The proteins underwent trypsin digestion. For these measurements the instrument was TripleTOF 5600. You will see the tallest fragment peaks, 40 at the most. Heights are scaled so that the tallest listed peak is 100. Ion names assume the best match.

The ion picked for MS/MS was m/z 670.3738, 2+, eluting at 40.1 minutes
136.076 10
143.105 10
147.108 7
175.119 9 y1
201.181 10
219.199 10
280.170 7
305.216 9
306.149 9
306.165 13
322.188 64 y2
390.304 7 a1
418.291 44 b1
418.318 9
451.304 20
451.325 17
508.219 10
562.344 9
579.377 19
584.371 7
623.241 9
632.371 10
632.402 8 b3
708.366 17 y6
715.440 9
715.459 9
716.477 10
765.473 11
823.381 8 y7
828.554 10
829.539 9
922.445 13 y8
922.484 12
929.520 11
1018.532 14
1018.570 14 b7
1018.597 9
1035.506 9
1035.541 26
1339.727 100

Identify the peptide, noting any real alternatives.
(+304.21)-IVDLSADFR (confidence 99%)

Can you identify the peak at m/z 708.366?
You are looking at y6 at m/z 708.366, which corresponds to the last 6 residues (LSADFR), charge 1+.

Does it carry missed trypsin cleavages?
Missed sites: 0.

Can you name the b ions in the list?
b1, b3 and b7.

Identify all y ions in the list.
y1, y2, y6, y7 and y8.